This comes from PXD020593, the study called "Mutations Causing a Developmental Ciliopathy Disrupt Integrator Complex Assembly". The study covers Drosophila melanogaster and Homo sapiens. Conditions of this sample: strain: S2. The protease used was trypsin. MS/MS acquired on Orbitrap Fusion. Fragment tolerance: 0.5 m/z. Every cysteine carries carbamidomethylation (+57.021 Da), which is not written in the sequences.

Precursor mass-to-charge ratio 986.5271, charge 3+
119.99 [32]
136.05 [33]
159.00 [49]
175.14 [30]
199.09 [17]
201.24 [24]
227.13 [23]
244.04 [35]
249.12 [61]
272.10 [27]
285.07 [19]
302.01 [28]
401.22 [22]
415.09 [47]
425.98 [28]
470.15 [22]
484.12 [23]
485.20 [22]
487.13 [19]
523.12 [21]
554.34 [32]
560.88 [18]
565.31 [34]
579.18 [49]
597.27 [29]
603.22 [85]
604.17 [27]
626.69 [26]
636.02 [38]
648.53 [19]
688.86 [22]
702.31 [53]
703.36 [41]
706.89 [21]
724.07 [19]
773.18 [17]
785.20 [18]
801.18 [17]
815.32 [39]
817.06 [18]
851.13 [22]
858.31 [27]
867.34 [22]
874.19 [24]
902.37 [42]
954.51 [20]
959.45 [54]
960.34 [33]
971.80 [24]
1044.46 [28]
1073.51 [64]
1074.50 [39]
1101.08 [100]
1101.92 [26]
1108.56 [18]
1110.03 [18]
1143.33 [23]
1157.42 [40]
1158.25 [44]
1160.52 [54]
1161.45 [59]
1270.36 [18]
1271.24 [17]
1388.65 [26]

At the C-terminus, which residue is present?
It is arginine (R).

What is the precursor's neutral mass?
The value is 2956.559 Da, the product of (m/z − 1.00728) and 3.

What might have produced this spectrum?
YLASGSVDHNIIIWDLSNGSLVTTLLR
Confidence: confident

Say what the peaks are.
603.22 (y5), 1073.51 (y10), 249.12 (a2), 1160.52 (y11), 959.45 (y9), 702.31 (y6), 159.00 (imm W), 579.18 (b6), 902.37 (y8), 1157.42 (b11), 815.32 (y7), 1074.50 (y10 M+1), 636.02 (b12²⁺), 136.05 (imm Y), 960.34 (y9 M+1), 175.14 (y1), 302.01 (y5²⁺), 1044.46 (b10), 604.17 (y5 M+1), 1388.65 (y13), 201.24 (y3²⁺), 484.12 (y4-H2O), 401.22 (y3), 523.12 (b10²⁺), 785.20 (b14²⁺)

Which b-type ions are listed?
b6, b10, b11, b12 and b14.